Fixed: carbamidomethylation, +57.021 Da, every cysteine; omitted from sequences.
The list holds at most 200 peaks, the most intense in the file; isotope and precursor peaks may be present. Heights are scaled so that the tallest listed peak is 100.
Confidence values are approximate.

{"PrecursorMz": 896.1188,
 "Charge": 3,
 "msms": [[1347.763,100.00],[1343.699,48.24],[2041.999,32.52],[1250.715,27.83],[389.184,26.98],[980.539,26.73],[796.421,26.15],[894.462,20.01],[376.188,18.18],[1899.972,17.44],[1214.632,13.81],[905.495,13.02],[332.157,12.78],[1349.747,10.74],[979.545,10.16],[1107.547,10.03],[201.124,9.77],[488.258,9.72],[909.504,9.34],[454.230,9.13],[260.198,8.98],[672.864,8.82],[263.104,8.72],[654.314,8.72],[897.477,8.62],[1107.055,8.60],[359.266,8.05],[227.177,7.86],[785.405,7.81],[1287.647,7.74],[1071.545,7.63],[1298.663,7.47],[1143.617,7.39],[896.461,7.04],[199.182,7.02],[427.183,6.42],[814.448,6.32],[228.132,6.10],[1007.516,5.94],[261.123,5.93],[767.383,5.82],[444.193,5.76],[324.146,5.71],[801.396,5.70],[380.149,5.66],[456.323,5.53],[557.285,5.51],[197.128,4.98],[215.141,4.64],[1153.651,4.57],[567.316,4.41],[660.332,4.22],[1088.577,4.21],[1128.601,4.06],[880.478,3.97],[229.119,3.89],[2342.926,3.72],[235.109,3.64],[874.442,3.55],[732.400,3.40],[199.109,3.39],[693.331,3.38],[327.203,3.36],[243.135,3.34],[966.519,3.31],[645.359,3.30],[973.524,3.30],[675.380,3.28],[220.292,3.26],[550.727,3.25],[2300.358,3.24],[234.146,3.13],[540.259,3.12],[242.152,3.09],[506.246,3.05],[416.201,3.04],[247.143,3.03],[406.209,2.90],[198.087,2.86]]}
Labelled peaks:
- 199.109: y3++
- 234.146: y2+
- 454.230: y4+
- 567.316: y5+
- 654.314: b7-H2O+
- 767.383: b8-H2O+
- 785.405: b8+
- 796.421: y7+
- 880.478: b9-H2O+
- 909.504: y8+
- 980.539: y9+
- 1214.632: y11+
Top candidate: EGGDLLSILSTEEQSFAITQLGYSK
Probability correct: 0.90
Chemical formula: C118H188N28O43
Error: -1.5 ppm
Share of listed intensity explained: 16%
Backbone bonds with an ion: 9 of 24
Source protein: Mannose receptor c type 1 (mrc1b, A0A0H4LGZ0)
Residues: 381-405
Organism: Danio rerio
Measured neutral mass: 2685.335 Da
Order taken from the database: E1-I8, L9-Q14, S15-F16, T19-Q20, S24-K25

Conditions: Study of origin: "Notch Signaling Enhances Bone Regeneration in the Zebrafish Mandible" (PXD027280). Taxonomy: Danio rerio. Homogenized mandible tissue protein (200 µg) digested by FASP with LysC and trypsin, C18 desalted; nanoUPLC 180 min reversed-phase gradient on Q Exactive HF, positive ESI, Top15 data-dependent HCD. Conditions of this sample: material: regenerating mandible tissue. Digestion: trypsin. Instrument used: Q Exactive HF. The peak lists were processed by MaxQuant, which moves fragments of known charge to their 1+ m/z.